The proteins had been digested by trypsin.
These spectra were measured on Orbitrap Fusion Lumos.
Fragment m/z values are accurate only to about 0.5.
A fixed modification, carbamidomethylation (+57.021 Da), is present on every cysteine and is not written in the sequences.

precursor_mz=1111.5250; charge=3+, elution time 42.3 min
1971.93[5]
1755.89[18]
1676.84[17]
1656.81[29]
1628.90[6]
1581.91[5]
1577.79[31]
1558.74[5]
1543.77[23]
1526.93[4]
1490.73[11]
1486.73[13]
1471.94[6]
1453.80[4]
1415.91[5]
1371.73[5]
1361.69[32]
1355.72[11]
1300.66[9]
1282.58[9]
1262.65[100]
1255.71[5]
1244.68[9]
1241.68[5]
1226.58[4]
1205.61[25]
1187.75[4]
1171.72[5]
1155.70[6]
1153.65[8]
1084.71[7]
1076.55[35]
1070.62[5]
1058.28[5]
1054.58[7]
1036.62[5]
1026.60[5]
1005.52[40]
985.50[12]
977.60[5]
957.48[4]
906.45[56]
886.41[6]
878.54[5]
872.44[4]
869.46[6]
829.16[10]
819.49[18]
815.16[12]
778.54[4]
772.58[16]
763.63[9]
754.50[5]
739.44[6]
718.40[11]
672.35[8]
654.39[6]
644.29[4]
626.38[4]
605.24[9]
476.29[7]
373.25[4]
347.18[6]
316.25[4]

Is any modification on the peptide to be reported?
The answer is no.

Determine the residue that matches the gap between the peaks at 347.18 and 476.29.
The separation is 129.11, consistent with glutamate (E) at residue mass 129.04.

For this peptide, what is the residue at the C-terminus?
R (arginine).

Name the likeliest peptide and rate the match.
1) TAAEEGIVFGHENMGIVSEVGEAVSTLEEGDR (confidence 0.99)

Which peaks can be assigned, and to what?
347.18  y3
476.29  y4
605.24  y5
718.40  y6
819.49  y7
906.45  y8
1005.52  y9
1076.55  y10
1205.61  y11
1262.65  y12
1361.69  y13
1490.73  y14
1577.79  y15
1676.84  y16
373.25  b4
672.35  b7
1241.68  b12
1486.73  b14
1543.77  b15
772.58  b15 2+
1656.81  b16
829.16  b16 2+
1755.89  b17
878.54  b17 2+
1971.93  b19
1244.68  y12-H2O
654.39  b7-H2O
957.48  b10-H2O
763.63  b15-H2O 2+
869.46  b17-H2O 2+
977.60  b19-H2O 2+
1155.70  b23-H2O 2+
1355.72  b13 or b27-H2O 2+

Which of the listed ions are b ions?
b4, b7, b12, b14, b15, b16, b17 and b19.